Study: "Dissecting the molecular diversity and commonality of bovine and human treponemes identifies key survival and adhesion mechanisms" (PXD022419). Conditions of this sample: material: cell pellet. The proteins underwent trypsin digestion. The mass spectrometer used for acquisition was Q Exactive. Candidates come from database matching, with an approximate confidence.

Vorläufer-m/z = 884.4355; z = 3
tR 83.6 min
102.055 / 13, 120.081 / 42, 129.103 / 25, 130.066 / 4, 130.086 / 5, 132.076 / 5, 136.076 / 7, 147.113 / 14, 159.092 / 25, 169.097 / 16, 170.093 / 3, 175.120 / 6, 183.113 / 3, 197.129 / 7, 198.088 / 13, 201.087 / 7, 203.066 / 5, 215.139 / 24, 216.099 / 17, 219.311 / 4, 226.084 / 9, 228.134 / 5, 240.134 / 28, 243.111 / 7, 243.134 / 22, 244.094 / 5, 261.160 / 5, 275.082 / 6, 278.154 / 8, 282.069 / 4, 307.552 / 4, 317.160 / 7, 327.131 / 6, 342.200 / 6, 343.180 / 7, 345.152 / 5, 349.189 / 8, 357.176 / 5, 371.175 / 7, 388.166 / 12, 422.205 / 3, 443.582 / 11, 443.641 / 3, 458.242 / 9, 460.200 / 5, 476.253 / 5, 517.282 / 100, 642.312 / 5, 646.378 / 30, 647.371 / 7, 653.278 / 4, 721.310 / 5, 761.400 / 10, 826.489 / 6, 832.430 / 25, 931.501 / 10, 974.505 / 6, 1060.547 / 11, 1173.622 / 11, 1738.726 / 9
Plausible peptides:
* GGTFLLNC[+57.0215]LWSDAELENTIPAAMK (prob. 90%)
PTMs: carbamidomethylation on C8; Monoisotopic mass: 2650.2771 Da; Error: +2.8 ppm; Intensity explained: 50%; Backbone bonds with an ion: 7 of 23; Measured neutral mass: 2650.285 Da
Identified fragments:
102.055 / 13 immonium E, 120.081 / 42 immonium F, 129.103 / 25 y1-H2O, 130.066 / 4 unknown, 130.086 / 5 y1-NH3, 132.076 / 5 unknown, 136.076 / 7 unknown, 147.113 / 14 y1, 159.092 / 25 immonium W, 169.097 / 16 unknown, 170.093 / 3 unknown, 175.120 / 6 unknown, 183.113 / 3 unknown, 197.129 / 7 unknown, 198.088 / 13 b3-H2O, 201.087 / 7 unknown, 203.066 / 5 unknown, 215.139 / 24 unknown, 216.099 / 17 b3, 219.311 / 4 unknown, 226.084 / 9 unknown, 228.134 / 5 unknown, 240.134 / 28 internal-PAA, 243.111 / 7 unknown, 243.134 / 22 unknown, 244.094 / 5 unknown, 261.160 / 5 unknown, 275.082 / 6 unknown, 278.154 / 8 y2, 282.069 / 4 unknown, 307.552 / 4 unknown, 317.160 / 7 unknown, 327.131 / 6 unknown, 342.200 / 6 unknown, 343.180 / 7 unknown, 345.152 / 5 unknown, 349.189 / 8 y3, 357.176 / 5 internal-LEN, 371.175 / 7 internal-PAAM, 388.166 / 12 internal-LNC[+57.0215], 422.205 / 3 unknown, 443.582 / 11 unknown, 443.641 / 3 unknown, 458.242 / 9 b5-H2O, 460.200 / 5 internal-C[+57.0215]LW, 476.253 / 5 b5, 517.282 / 100 y5, 642.312 / 5 unknown, 646.378 / 30 unknown, 647.371 / 7 unknown, 653.278 / 4 unknown, 721.310 / 5 unknown, 761.400 / 10 unknown, 826.489 / 6 unknown, 832.430 / 25 unknown, 931.501 / 10 unknown, 974.505 / 6 y9, 1060.547 / 11 unknown, 1173.622 / 11 unknown, 1738.726 / 9 unknown